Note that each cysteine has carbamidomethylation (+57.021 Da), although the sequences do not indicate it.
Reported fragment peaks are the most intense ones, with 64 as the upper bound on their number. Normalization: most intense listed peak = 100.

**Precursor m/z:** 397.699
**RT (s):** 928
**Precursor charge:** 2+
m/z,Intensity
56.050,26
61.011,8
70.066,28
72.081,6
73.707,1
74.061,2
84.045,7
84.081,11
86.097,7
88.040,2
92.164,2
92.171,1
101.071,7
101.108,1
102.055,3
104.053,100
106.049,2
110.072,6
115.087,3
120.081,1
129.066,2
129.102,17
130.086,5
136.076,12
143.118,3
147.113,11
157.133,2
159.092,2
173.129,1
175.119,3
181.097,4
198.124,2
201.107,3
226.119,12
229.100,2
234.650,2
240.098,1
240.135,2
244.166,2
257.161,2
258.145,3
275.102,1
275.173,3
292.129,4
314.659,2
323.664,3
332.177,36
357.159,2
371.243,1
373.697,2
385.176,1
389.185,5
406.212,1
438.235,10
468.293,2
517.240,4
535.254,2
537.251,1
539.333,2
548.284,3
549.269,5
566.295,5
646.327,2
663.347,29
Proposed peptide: KEMSGSR (confidence 80%) or something unlisted (confidence 20%)
Fragment assignments: 104.053 -> immonium M; 84.081 -> immonium K-17; 84.045 -> immonium E-18; 389.185 -> b3; 175.119 -> y1; 258.145 -> b2; 102.055 -> immonium E; 240.135 -> b2-18; 537.251 -> y5; 406.212 -> y4; 101.108 -> a1

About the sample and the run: Species sampled: Mus musculus. Experimental condition: material: brain tryptic digest; dose: 100 ng peptide injected. The peptides come from proteins digested with trypsin. Instrument = Q Exactive; fragmentation = HCD.